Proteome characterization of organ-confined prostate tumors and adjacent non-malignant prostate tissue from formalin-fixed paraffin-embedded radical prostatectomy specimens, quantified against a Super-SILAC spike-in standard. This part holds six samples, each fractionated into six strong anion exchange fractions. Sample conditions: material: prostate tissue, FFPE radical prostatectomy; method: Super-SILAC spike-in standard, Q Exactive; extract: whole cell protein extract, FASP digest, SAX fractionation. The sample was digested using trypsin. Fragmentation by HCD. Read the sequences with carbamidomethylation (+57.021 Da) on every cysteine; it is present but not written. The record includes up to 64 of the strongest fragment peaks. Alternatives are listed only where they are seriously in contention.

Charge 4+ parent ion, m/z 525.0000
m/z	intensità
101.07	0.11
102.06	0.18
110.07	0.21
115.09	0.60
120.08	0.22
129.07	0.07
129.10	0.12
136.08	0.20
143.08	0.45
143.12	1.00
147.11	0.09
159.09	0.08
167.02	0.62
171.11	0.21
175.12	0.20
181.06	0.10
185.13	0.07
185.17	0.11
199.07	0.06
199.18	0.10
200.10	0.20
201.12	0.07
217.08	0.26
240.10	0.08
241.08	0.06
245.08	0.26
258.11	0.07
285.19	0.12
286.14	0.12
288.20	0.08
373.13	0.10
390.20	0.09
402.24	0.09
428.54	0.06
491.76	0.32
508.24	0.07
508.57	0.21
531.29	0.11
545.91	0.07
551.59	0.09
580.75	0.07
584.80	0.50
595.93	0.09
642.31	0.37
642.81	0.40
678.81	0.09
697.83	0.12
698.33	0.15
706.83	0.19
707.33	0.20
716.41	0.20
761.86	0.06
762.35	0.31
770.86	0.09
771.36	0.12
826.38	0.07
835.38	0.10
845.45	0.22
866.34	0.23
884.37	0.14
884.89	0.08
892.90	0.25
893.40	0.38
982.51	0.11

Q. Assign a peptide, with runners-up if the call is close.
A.
* AAGIDEQEN[+0.9840]WHEGKENIR (very high)

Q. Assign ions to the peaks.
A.
mz,ion
175.12,y1
288.20,y2
402.24,y3
531.29,y4
716.41,y6
845.45,y7
982.51,y8
491.76,y8++
584.80,y9++
390.20,y9+++
642.31,y10++
428.54,y10+++
706.83,y11++
770.86,y12++
835.38,y13++
892.90,y14++
143.08,b2
200.10,b3
697.83,y11-H2O++
761.86,y12-H2O++
762.35,y12-NH3++
826.38,y13-H2O++
115.09,a2
129.07,int(AG)
143.12,int(GI-CO)
171.11,int(GI)
217.08,int(DE-CO)
240.10,int(EQ-H2O)
245.08,int(DE)
258.11,int(EQ)
286.14,int(GID)
373.13,int(DEQ)
101.07,Q immonium
102.06,E immonium
110.07,H immonium
159.09,W immonium
642.81,y10++ isotope
698.33,y11-H2O++ isotope
707.33,y11++ isotope
771.36,y12++ isotope
893.40,y14++ isotope

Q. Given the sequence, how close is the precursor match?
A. +7.1 ppm, based on a calculated m/z of 524.9963.

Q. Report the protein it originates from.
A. Cytosol aminopeptidase (LAP3, P28838), residues 105 to 122.